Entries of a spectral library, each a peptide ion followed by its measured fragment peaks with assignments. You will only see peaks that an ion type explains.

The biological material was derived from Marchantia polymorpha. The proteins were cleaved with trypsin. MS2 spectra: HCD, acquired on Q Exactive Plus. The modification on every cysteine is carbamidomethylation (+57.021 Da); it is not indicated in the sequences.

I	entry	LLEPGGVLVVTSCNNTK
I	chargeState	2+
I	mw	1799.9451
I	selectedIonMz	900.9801
# ProductMz|norm. int.|annotation
102.055|0.04|immonium E
129.102|0.08|y1-H2O
147.112|0.07|y1
155.081|0.07|int PG
199.180|0.50|a2
212.102|0.11|int PGG
213.159|0.03|int VL
215.140|0.03|int LE-CO
227.175|0.61|b2
243.132|0.07|int LE
248.161|0.05|y2
311.171|0.49|int PGGV
356.219|0.13|b3
362.205|0.04|y3
424.255|0.45|int PGGVL
476.248|0.05|y4
523.323|0.34|int PGGVLV
567.314|0.04|b6
636.276|0.11|y5
666.381|0.13|b7
714.371|0.06|y14-H2O²⁺
723.382|1.00|y14²⁺
779.472|0.05|b8
787.897|0.04|y15²⁺
807.327|0.06|y7-NH3
824.355|0.69|y7
878.534|0.05|b9
905.421|0.04|y8-H2O
906.405|0.05|y8-NH3
923.423|0.96|y8
1022.492|0.65|y9
1118.544|0.03|y10-NH3
1135.575|0.70|y10
1234.658|0.10|y11
1291.664|0.09|y12
1348.689|0.13|y13
1428.716|0.03|y14-NH3
1445.739|0.69|y14
1556.771|0.03|y15-H2O
1574.778|0.04|y15
Estimated probability: 99%

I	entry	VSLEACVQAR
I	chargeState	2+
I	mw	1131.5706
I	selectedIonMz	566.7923
# ProductMz|norm. int.|annotation
101.071|0.03|immonium Q
102.055|0.05|immonium E
112.087|0.02|immonium R-NH3
133.043|0.03|immonium C(cam)
159.112|0.20|a2
169.097|0.05|b2-H2O
173.128|0.28|int SL-CO
175.118|0.14|y1
183.112|0.02|int SL-H2O
187.107|0.30|b2
201.086|0.03|int EA
201.123|0.19|int SL
215.139|0.18|int LE-CO
228.133|0.02|int VQ
243.133|0.23|int LE
246.156|0.10|y2
282.180|0.27|b3-H2O
300.190|0.04|b3
314.168|0.05|int LEA
317.158|0.02|y5²⁺
330.164|0.09|int SLE
343.107|0.04|int EAC-H2O
357.186|0.03|y3-NH3
361.117|0.02|int EAC
374.213|0.15|y3
401.200|0.05|int SLEA
429.229|0.04|b4
473.282|0.16|y4
473.742|0.06|y8²⁺
633.312|0.47|y5
704.349|1.00|y6
815.382|0.08|y7-H2O
816.368|0.03|y7-NH3
833.390|0.82|y7
946.474|0.37|y8
1015.489|0.04|y9-H2O
1033.505|0.31|y9
Estimated probability: 99%

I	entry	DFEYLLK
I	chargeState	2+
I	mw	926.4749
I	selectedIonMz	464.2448
# ProductMz|norm. int.|annotation
102.055|0.02|immonium E
120.081|0.26|immonium F
129.102|0.09|y1-H2O
130.086|0.09|y1-NH3
136.075|0.06|immonium Y
147.112|0.20|y1
199.180|0.01|int LL-CO
227.175|0.02|int LL
235.107|1.00|a2
242.186|0.03|y2-H2O
245.092|0.04|b2-H2O
249.123|0.03|int FE-CO
249.160|0.03|int YL-CO
260.196|0.23|y2
263.102|0.11|b2
265.118|0.02|int EY-CO
275.103|0.01|int EY-H2O
277.118|0.02|int FE
277.154|0.06|int YL
293.112|0.14|int EY
373.280|0.09|y3
388.186|0.04|int EYL-H2O
390.237|0.01|int YLL
392.143|0.04|b3
406.196|0.13|int EYL
406.729|0.01|y6²⁺
440.181|0.01|int FEY
519.279|0.01|int EYLL
536.343|0.20|y4
555.207|0.01|b4
647.375|0.09|y5-H2O
665.385|0.35|y5
812.452|0.01|y6
Estimated probability: 99%